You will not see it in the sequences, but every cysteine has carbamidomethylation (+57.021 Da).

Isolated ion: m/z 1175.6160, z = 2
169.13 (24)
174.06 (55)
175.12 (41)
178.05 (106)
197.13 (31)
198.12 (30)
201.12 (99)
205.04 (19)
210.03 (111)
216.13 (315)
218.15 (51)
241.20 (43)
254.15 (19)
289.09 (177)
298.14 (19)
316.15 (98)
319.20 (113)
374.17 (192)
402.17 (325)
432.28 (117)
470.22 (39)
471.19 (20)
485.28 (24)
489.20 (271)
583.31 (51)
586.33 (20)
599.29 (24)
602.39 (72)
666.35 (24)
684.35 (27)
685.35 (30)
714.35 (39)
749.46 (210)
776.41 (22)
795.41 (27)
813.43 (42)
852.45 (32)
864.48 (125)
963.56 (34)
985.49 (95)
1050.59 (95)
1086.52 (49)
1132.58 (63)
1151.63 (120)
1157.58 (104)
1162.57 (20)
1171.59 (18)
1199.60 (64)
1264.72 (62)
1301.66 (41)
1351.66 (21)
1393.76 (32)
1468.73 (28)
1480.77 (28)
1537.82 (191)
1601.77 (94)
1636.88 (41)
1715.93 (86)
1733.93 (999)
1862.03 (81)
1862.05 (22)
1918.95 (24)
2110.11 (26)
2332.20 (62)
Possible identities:
  [Acetyl]-MDISKPVGSEITSVDFGILTAK [secure]
Elemental formula: C104H172N24O35S; Theoretical neutral mass: 2349.2138 Da; Mass error: +1.6 ppm; Matched intensity: 81%; Bonds covered: 18 of 21; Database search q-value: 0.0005; Species: Saccharomyces cerevisiae; Order not fixed by the main ion series: G8-S9, G17-I18, A21-K22
Peak identities:
169.13 (24) (internal PV-CO)
174.06 (55) (b1)
175.12 (41) (?)
178.05 (106) (?)
197.13 (31) (internal PV)
198.12 (30) (internal SK-H2O)
201.12 (99) (y2-NH3)
205.04 (19) (?)
210.03 (111) (?)
216.13 (315) (internal SK)
218.15 (51) (y2)
241.20 (43) (?)
254.15 (19) (internal PVG)
289.09 (177) (b2)
298.14 (19) (internal DIS-H2O)
316.15 (98) (internal DIS)
319.20 (113) (y3)
374.17 (192) (a3)
402.17 (325) (b3)
432.28 (117) (y4)
470.22 (39) (?)
471.19 (20) (b4-H2O)
485.28 (24) (?)
489.20 (271) (b4)
583.31 (51) (internal PVGSEI)
586.33 (20) (?)
599.29 (24) (b5-H2O)
602.39 (72) (y6)
666.35 (24) (?)
684.35 (27) (?)
685.35 (30) (?)
714.35 (39) (b6)
749.46 (210) (y7)
776.41 (22) (?)
795.41 (27) (b7-H2O)
813.43 (42) (?)
852.45 (32) (?)
864.48 (125) (y8)
963.56 (34) (y9)
985.49 (95) (?)
1050.59 (95) (y10)
1086.52 (49) (b10)
1132.58 (63) (?)
1151.63 (120) (y11)
1157.58 (104) (?)
1162.57 (20) (?)
1171.59 (18) (?)
1199.60 (64) (b11)
1264.72 (62) (y12)
1301.66 (41) (?)
1351.66 (21) (?)
1393.76 (32) (y13)
1468.73 (28) (b14-H2O)
1480.77 (28) (?)
1537.82 (191) (y15)
1601.77 (94) (b15)
1636.88 (41) (y16)
1715.93 (86) (y17-H2O)
1733.93 (999) (y17)
1862.03 (81) (y18)
1862.05 (22) (?)
1918.95 (24) (b18)
2110.11 (26) (?)
2332.20 (62) (?)

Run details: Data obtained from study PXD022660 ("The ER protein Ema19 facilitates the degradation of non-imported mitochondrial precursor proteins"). The study covers Chlamydomonas reinhardtii and Saccharomyces cerevisiae. The sample: material: cell lysate; medium: full medium with 2% glucose; extract: GFP-Trap co-immunoprecipitation, on-bead tryptic digest. Proteolysis was carried out with trypsin. For these measurements the instrument was Q Exactive HF. These are deconvoluted peaks, so an ion of higher charge, the precursor included, can appear at its 1+ m/z.